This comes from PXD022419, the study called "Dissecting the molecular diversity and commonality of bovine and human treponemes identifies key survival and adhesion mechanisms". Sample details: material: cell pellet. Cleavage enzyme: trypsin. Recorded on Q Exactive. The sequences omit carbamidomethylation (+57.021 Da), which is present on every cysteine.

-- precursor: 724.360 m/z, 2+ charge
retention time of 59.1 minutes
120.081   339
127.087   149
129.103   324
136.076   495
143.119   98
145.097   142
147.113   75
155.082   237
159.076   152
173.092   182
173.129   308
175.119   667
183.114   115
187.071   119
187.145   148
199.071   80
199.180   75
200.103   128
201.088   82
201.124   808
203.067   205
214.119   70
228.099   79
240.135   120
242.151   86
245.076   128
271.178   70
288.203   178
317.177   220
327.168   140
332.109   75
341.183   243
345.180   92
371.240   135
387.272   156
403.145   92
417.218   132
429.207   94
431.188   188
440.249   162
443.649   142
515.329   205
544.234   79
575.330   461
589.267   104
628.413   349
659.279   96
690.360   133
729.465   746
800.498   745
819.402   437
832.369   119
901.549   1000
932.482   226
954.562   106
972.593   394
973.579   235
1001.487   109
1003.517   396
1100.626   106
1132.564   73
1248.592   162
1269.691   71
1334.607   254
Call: ISDEALEDWTIR
Conf.: 99%
Other contenders: none close
Modifications: none | Elemental formula: C63H98N16O23 | Bonds covered: 10 of 11 | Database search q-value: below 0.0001 | Protein: YARHG domain-containing protein (HMPREF9195_00975, A0AA87NMF1) | Position in protein: 264-275 | Observed mass: 1446.705 Da | Stretches of unproven order: W9-T10
Peaks accounted for: 201.12 b2+, 175.12 y1+, 575.33 y4+, 819.40 y6+, 1003.52 y8+, 173.13 a2+, 1334.61 y11+, 932.48 y7+, 288.20 y2+, 371.24 y3-H2O+, 690.36 y5+, 183.11 b2-H2O+, 403.15 SDEA internal, 332.11 SDE internal, 1132.56 y9+, 271.18 y2-NH3+
Likely also present: LSGTVSQNVDAQATATLQVLR (3+), giving 387.27 y3+, 515.33 y4+, 628.41 y5+, 729.47 y6+, 800.50 y7+, 901.55 y8+, 1001.49 b10+